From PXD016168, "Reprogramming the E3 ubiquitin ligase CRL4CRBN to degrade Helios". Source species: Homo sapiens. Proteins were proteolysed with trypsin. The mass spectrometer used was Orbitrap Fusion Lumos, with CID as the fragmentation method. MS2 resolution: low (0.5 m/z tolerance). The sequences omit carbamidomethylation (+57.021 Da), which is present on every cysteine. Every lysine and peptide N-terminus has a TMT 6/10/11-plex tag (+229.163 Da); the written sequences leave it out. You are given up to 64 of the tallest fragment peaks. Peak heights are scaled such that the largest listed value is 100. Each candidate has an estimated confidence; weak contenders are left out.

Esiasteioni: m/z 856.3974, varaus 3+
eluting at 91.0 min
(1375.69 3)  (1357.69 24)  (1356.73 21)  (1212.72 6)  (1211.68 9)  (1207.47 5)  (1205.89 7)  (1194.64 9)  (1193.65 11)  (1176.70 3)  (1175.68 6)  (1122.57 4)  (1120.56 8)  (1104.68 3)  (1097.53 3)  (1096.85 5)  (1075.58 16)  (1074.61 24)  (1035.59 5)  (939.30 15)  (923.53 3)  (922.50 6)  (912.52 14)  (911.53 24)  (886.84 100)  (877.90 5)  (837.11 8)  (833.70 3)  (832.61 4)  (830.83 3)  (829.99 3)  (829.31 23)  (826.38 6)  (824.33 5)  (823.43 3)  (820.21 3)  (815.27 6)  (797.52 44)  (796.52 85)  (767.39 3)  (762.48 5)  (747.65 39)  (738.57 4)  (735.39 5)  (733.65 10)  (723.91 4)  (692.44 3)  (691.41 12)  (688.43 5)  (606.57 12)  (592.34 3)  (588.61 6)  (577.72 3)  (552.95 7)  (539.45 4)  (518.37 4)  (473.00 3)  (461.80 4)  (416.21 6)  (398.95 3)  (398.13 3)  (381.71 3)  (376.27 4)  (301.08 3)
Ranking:
* VSCDACLSAYHYDPCYK [99%]
PTMs: only the fixed ones
Molecular formula: C106[13C]8H169N25[15N]2O34S3
Calculated mass: 2566.1696 Da
Intensity explained: 76%
From protein: Spermatogenesis-associated protein 2 (SPATA2, Q9UM82)
Protein positions: 478-494
Taxon: Homo sapiens
Precursor neutral mass: 2566.170 Da
Annotated peaks:
(1375.69 3) [n/a]  (1357.69 24) [y(8)-NH3]  (1356.73 21) [b(10)]  (1212.72 6) [y(7) iso1]  (1211.68 9) [y(7)]  (1207.47 5) [n/a]  (1205.89 7) [n/a]  (1194.64 9) [n/a]  (1193.65 11) [b(9)]  (1176.70 3) [n/a]  (1175.68 6) [n/a]  (1122.57 4) [b(8)]  (1120.56 8) [n/a]  (1104.68 3) [n/a]  (1097.53 3) [n/a]  (1096.85 5) [n/a]  (1075.58 16) [y(6) iso1]  (1074.61 24) [y(6)]  (1035.59 5) [b(7)]  (939.30 15) [y(13)²⁺]  (923.53 3) [b(6) iso1]  (922.50 6) [b(6)]  (912.52 14) [y(5) iso1]  (911.53 24) [y(5)]  (886.84 100) [b(13)²⁺]  (877.90 5) [n/a]  (837.11 8) [n/a]  (833.70 3) [n/a]  (832.61 4) [n/a]  (830.83 3) [n/a]  (829.99 3) [n/a]  (829.31 23) [b(12)²⁺]  (826.38 6) [n/a]  (824.33 5) [n/a]  (823.43 3) [y(11)²⁺]  (820.21 3) [n/a]  (815.27 6) [n/a]  (797.52 44) [y(4) iso1]  (796.52 85) [y(4)]  (767.39 3) [n/a]  (762.48 5) [b(5)]  (747.65 39) [b(11)²⁺]  (738.57 4) [n/a]  (735.39 5) [n/a]  (733.65 10) [n/a]  (723.91 4) [n/a]  (692.44 3) [b(4) iso1]  (691.41 12) [b(4)]  (688.43 5) [n/a]  (606.57 12) [y(7)²⁺]  (592.34 3) [n/a]  (588.61 6) [n/a]  (577.72 3) [n/a]  (552.95 7) [n/a]  (539.45 4) [y(2)]  (518.37 4) [n/a]  (473.00 3) [n/a]  (461.80 4) [n/a]  (416.21 6) [b(2)]  (398.95 3) [y(4)²⁺]  (398.13 3) [n/a]  (381.71 3) [n/a]  (376.27 4) [y(1)]  (301.08 3) [n/a]